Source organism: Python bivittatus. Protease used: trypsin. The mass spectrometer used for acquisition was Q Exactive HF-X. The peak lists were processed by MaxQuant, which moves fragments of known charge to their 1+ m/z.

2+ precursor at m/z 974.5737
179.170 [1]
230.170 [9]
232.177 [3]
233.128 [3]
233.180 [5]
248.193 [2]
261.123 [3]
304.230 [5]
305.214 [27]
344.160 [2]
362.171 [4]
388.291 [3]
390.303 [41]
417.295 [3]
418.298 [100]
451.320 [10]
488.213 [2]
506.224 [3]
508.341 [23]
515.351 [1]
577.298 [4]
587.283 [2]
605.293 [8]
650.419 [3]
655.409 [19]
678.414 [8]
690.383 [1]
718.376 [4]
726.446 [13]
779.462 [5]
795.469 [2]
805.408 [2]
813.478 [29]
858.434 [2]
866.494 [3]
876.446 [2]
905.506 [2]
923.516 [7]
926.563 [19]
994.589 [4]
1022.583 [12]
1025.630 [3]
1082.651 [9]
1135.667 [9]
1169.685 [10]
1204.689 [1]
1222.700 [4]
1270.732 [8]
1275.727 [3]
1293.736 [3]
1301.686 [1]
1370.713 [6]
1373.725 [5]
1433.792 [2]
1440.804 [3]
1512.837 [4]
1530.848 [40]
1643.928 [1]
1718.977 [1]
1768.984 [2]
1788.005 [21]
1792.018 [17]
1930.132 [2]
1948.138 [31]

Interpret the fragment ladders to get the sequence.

At charge 2+, a precursor m/z of 974.5737 gives a neutral mass of 1947.133 Da.

The y ladder begins at 19.018 (water plus a proton) and is read from the C-terminus:
y1 451.320: +432.302 = K(+304.21)
y2 508.341: +57.021 = G
y3 655.409: +147.068 = F
y4 726.446: +71.037 = A
y5 813.478: +87.032 = S
y6 926.563: +113.085 = L/I
y7 1025.630: +99.067 = V
y8 1082.651: +57.021 = G
y9 1169.685: +87.034 = S
y10 1270.732: +101.047 = T
y11 1433.792: +163.060 = Y
y12 1530.848: +97.056 = P
MH+ minus the last y ion: 417.29 = L/I with the terminal +304.21

b series, read from the N-terminus, starting from a proton (1.007):
b1 418.298: +417.291 = L/I with the terminal +304.21
b2 515.351: +97.053 = P
b3 678.414: +163.063 = Y
b4 779.462: +101.048 = T
b5 866.494: +87.032 = S
b6 923.516: +57.022 = G
b7 1022.583: +99.067 = V
b8 1135.667: +113.084 = L/I
b9 1222.700: +87.033 = S
b10 1293.736: +71.036 = A
b11 1440.804: +147.068 = F
MH+ minus water minus the last b ion: 489.33 = a gap that may be G + K(+304.21) (this step gives no order)

The assignment is (tmtpro)-LPYTSGVISAFGK(tmtpro), and calculation gives its mass as 1947.133 Da. The masses do not tell L from I, so that choice is not read from the ladders.

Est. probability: 0.99
Fragment ions:
ion	m/z
b(1)	418.298
a(1)	390.303
y(12)	1530.848
parent	1948.138
y(5)	813.478
whole tag	305.214
y(2)	508.341
y(3)	655.409
y(6)	926.563
y(4)	726.446
b(7)	1022.583
y(1)	451.320
y(9)	1169.685
b(8)	1135.667
y(8)	1082.651
y(10)	1270.732
int. PYTSGV	605.293
b(3)	678.414
b(6)	923.516
b(4)	779.462
y(12)-H2O	1512.837
b(9)	1222.700
int. PYT	362.171
a(7)	994.589
b(10)-H2O	1275.727
int. PY-CO	233.128
a(3)	650.419
int. PYTSG	506.224
b(10)	1293.736
int. PY	261.123
y(7)	1025.630
b(11)	1440.804
b(5)	866.494
int. PYT-H2O	344.160
y(11)	1433.792
y(5)-H2O	795.469
b(6)-H2O	905.506
b(2)	515.351
b(9)-H2O	1204.689